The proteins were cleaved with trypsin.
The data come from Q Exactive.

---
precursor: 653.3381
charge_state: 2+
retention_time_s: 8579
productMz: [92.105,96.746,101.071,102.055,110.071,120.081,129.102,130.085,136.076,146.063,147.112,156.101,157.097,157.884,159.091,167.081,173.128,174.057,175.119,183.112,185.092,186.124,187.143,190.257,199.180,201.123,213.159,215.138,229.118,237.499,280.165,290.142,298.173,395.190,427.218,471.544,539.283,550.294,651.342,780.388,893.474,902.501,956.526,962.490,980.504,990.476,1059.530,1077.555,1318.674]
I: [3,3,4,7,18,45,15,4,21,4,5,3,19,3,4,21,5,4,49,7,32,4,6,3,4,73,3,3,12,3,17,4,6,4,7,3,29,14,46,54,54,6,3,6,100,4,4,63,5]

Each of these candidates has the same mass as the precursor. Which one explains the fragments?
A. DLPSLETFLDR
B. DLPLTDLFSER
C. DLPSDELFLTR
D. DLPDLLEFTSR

Candidate A: DLPSLETFLDR. The number of matched b and y ions is 10 for A, 6 for B, 6 for C and 5 for D.

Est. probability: 99%
Fragment assignments: [(175.119, "y1"), (290.142, "y2"), (550.294, "y4"), (651.342, "y5"), (780.388, "y6"), (893.474, "y7"), (980.504, "y8"), (1077.555, "y9"), (539.283, "y9 2+"), (229.118, "b2"), (962.490, "y8-H2O"), (395.190, "b4-H2O"), (201.123, "a2"), (298.173, "a3"), (157.097, "int. PS-CO"), (167.081, "int. PS-H2O"), (185.092, "int. PS"), (427.218, "int. PSLE"), (102.055, "imm E"), (120.081, "imm F")]